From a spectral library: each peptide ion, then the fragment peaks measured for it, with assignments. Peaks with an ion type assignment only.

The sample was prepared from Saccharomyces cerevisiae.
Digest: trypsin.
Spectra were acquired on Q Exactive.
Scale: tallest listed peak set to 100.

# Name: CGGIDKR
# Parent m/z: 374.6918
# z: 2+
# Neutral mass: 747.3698
Peak m/z	rel_int	Ion
76.02	32	a1
84.08	7	immonium K-NH3
86.10	94	immonium L/I
87.06	2	internal GG-CO
112.09	3	immonium R-NH3
115.05	4	internal GG
133.04	9	a2
143.12	25	internal GI-CO
161.04	26	b2
171.11	3	internal GI
175.12	26	y1
218.06	12	b3
229.12	3	internal ID
266.17	15	y4(2+)
286.14	3	internal GID
294.68	45	y5(2+)
303.21	100	y2
323.19	71	y6(2+)
343.16	3	internal GGID
366.18	18	precursor-NH3(2+)
401.22	3	y3-NH3
418.24	65	y3
446.17	3	b5
531.32	10	y4
588.34	33	y5
645.37	12	y6
Est. probability: 99%

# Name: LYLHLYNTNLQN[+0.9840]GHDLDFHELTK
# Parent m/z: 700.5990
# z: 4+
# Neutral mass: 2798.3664
Peak m/z	rel_int	Ion
215.14	8	internal LT
216.10	25	internal NT
223.16	23	internal LH-CO
230.15	14	y2-H2O
248.16	54	y2
249.16	100	a2
251.15	64	internal LH
277.15	44	b2
310.11	21	internal N[+0.9840]GH
314.18	13	y5(2+)
361.24	38	y3
364.24	30	internal LHL
387.71	26	y6(2+)
425.14	19	internal N[+0.9840]GHD
459.25	7	b7(2+)
472.28	12	y4-H2O
490.29	39	y4
499.30	19	a4
527.30	61	b4
612.38	21	a5
627.35	34	y5
627.81	25	y10(2+)
640.38	60	b5
656.32	47	y11(2+)
704.83	25	y12-H2O(2+)
713.83	85	y12(2+)
768.86	31	y13-H2O(2+)
769.35	78	y13-NH3(2+)
774.41	54	y6
803.44	54	b6
834.40	26	y14(2+)
889.44	34	y7
917.48	59	b7
1000.52	24	b8-H2O
1002.52	42	y8
1018.53	31	b8
1114.56	15	b9-H2O
1115.56	22	b9-NH3
1117.56	53	y9
1132.57	49	b9
1245.66	14	b10
1311.63	19	y11
1426.65	25	y12
Est. probability: 99%

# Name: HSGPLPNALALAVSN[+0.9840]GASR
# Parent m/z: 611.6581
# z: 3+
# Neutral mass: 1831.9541
Peak m/z	rel_int	Ion
158.09	7	y1-NH3
175.12	23	y1
283.14	10	internal PNA
387.70	50	b8(2+)
390.21	77	y4
444.24	15	b9(2+)
479.76	39	b10(2+)
492.25	44	b5
505.24	53	y5
592.27	100	y6
691.34	61	y7
703.35	27	b7
762.37	66	y8
774.39	57	b8
875.45	26	y9
887.47	15	b9
946.49	29	y10
958.52	67	b10
Est. probability: 99%